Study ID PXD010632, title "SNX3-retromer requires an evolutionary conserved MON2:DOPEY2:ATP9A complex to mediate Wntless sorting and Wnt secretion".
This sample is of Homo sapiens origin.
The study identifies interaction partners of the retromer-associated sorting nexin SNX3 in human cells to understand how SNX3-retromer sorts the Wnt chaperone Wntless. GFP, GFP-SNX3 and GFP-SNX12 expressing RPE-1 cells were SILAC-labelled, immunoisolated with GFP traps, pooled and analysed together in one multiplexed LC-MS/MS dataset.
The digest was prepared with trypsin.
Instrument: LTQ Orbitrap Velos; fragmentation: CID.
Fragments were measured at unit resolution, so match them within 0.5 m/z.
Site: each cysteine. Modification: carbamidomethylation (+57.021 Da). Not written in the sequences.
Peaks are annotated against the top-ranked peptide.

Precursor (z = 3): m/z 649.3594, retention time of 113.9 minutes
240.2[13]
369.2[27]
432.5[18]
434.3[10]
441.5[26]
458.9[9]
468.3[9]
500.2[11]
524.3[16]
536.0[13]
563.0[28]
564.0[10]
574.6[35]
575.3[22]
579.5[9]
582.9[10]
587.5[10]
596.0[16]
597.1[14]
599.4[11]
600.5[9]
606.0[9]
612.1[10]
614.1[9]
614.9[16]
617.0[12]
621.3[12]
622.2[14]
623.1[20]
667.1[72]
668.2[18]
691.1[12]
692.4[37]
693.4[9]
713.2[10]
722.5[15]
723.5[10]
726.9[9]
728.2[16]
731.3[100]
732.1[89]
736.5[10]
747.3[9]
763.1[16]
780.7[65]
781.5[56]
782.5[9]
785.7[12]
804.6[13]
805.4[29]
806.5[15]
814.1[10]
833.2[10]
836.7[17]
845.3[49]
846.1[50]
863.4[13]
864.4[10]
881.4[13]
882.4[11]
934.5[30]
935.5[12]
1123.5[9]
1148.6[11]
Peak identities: 434.3: y3, 805.4: y6, 934.5: y7, 524.3: y8^2, 1148.6: y9, 574.6: y9^2, 667.1: y11^2, 731.3: y12^2, 780.7: y13^2, 845.3: y14^2, 614.1: b5, 369.2: b3-NH3, 692.4: y5 or b12^2, 881.4: b15^2 or b8-H2O, 806.5: y6+i, 935.5: y7+i
Top hit: QQEVEAITLELEELK[+8.0142]R[+10.0083], 99%
Modified residues: a heavy SILAC label on K15 and a heavy SILAC label on R16
Molecular formula: C71[13C]12H142N16[15N]6O30
Monoisotopic mass: 1945.0487 Da
Matched intensity: 41%
Observed mass: 1945.056 Da
Residues the ladder does not order: A6-I7, L11-E13, L14-R16